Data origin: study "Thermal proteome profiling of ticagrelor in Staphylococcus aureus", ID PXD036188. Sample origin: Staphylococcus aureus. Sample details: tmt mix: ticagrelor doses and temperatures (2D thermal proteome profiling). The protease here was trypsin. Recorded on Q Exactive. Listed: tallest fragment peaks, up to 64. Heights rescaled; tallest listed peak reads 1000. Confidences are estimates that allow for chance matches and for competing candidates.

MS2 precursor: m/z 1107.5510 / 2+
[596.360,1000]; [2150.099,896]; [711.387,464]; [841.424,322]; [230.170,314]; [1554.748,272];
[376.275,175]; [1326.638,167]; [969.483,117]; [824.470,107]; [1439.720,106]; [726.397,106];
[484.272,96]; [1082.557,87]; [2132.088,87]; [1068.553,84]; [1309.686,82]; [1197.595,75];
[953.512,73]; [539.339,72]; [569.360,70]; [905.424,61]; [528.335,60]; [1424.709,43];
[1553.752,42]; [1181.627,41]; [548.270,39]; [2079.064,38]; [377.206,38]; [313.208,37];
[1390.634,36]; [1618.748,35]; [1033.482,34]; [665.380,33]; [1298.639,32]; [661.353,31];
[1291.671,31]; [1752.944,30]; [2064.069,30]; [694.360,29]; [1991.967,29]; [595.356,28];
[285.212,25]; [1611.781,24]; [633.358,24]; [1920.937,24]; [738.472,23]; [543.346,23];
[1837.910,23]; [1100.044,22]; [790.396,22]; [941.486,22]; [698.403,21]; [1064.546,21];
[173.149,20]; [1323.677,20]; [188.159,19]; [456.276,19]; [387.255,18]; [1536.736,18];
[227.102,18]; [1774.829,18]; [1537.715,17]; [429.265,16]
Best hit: (+229.16)-M(+15.99)GNIEDQVEEIN(+0.98)GYK(+229.16) - confident
Modifications: a TMT 6/10/11-plex tag on the N-terminus, oxidation on M1, deamidation on N12 and a TMT 6/10/11-plex tag on K15 | Molecular formula: C89[13C]8H154N20[15N]2O34S | Calculated monoisotopic mass: 2213.0928 Da | Bond coverage: 13 of 14 | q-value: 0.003 | Protein match: Alanine--tRNA ligase (alaS, P67010) | Position in protein: 760-774 | Protein's organism: Staphylococcus aureus | Neutral mass: 2213.087 Da
Annotation: 230.170 = whole tag; 376.275 = y1; 377.206 = b1; 484.272 = b3-CH4SO; 539.339 = y2; 548.270 = b3; 596.360 = y3; 633.358 = a4; 661.353 = b4; 694.360 = y4-NH3; 711.387 = y4; 726.397 = b5-CH4SO; 790.396 = b5; 824.470 = y5; 841.424 = b6-CH4SO; 905.424 = b6; 953.512 = y6; 969.483 = b7-CH4SO; 1033.482 = b7; 1064.546 = y7-H2O; 1068.553 = b8-CH4SO; 1082.557 = y7; 1181.627 = y8; 1197.595 = b9-CH4SO; 1291.671 = y9-H2O; 1309.686 = y9; 1326.638 = b10-CH4SO; 1390.634 = b10; 1424.709 = y10; 1439.720 = b11-CH4SO; 1536.736 = y11-NH3; 1553.752 = y11; 1554.748 = b12-CH4SO; 1618.748 = b12; 1774.829 = b14-CH4SO; 1837.910 = y14